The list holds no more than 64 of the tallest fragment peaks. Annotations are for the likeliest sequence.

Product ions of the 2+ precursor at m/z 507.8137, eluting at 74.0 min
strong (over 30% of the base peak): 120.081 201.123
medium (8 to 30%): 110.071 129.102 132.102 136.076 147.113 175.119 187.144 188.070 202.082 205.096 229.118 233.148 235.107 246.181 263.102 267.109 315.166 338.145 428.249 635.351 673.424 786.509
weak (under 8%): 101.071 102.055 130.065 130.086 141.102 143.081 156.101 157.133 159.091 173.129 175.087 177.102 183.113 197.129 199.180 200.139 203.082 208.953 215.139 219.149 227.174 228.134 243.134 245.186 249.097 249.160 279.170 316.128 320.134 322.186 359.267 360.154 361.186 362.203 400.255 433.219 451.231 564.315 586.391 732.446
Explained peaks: y1-H2O = 129.102, y1-NH3 = 130.086, y1 = 147.113, a2 = 201.123, b2 = 229.118, y2 = 246.181, int. ISN = 315.166, y3 = 359.267, int. LISN = 428.249, y5 = 586.391, y6 = 673.424, y7 = 786.509
Likeliest peptide: DLISNLLVK [99%]
Modified residues: none
Formula: C46H83N11O14
Calculated mass: 1013.6121 Da
Observed mass: 1013.613 Da
Order not shown by the fragments: D1-L2, N5-L6

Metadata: The biological source of the sample is Drosophila melanogaster. Digestion enzyme: trypsin. These are HCD spectra acquired on Q Exactive.